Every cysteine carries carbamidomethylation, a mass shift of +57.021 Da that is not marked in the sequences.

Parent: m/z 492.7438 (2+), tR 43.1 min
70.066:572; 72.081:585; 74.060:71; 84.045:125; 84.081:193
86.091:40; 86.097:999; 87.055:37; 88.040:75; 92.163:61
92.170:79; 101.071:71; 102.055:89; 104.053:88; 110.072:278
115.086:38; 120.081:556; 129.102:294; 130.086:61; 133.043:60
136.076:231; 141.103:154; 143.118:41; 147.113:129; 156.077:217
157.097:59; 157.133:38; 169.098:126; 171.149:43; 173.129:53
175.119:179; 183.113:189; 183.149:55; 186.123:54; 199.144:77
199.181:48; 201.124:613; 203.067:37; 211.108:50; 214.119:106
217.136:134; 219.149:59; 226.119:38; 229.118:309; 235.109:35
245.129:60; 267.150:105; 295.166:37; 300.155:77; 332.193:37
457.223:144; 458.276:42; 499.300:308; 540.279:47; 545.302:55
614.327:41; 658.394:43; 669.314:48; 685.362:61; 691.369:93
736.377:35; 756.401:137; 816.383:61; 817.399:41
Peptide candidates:
- APFEEIAAH (moderate, 70%)
Marked peaks: [(86.097, "Imm-L/I"), (70.066, "Imm-P"), (120.081, "Imm-F"), (110.072, "Imm-H"), (156.077, "y1"), (141.103, "a2"), (457.223, "y8^2"), (169.098, "b2"), (84.045, "Imm-E-18"), (102.055, "Imm-E"), (816.383, "y7"), (669.314, "y6"), (540.279, "y5")]

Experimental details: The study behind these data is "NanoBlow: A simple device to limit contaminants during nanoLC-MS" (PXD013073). The biological source of the sample is Mus musculus. Conditions of this sample: material: brain tryptic digest; dose: 100 ng peptide injected. Digestion of the proteins employed trypsin. The instrument in this experiment was Q Exactive; ions were fragmented by HCD.